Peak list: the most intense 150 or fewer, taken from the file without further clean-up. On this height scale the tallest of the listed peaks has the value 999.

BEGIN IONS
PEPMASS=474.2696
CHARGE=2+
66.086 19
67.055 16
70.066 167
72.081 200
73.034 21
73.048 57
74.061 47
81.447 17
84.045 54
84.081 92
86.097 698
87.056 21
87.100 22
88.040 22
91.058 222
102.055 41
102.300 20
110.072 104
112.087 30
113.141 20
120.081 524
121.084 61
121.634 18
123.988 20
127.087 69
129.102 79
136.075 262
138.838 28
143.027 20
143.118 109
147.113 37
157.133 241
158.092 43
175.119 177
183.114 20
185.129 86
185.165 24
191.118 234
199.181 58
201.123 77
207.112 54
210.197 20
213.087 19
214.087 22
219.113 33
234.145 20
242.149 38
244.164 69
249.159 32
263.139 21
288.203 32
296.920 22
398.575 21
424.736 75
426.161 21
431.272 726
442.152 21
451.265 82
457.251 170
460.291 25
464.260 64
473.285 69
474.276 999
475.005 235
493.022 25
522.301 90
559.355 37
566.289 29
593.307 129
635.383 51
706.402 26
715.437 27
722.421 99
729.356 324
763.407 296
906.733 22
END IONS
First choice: ALGIEAFAR (95%)
Molecular formula: C43H70N12O12 | Calculated monoisotopic mass: 946.5236 Da | Precursor mass error: +1.1 ppm | Share of listed intensity explained: 31% | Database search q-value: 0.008 | Neutral mass: 946.525 Da | Residues the ladder does not order: A1-L2, A6-A8
Ion assignments:
| m/z | ion |
|---|---|
| 175.119 | y1 +R |
| 464.260 | y4 +AFA |
| 593.307 | y5 +E |
| 763.407 | y7 +GI |
| 185.129 | b2 +AL |
| 242.149 | b3 +G |
| 158.092 | y1-NH3 |
| 157.133 | a2 |
| 84.045 | immonium E-H2O |
| 86.097 | immonium L/I |
| 102.055 | immonium E |
| 112.087 | immonium R-NH3 |
| 120.081 | immonium F |
| 87.100 | immonium L/I isotope |
| 121.084 | immonium F isotope |

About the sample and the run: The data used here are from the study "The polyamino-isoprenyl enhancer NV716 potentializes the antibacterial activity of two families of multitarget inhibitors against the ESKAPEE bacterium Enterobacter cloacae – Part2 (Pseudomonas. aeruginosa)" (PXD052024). The origin of the sample is Pseudomonas aeruginosa BWHPSA046. Sample details: strain: PAO1; material: total cell lysate; extract: streptavidin enrichment of desthiobiotin-clicked proteins. Protein cleavage by trypsin. Tandem mass spectra were obtained on Q Exactive Plus. Note that fragments of known charge are reported as if singly charged.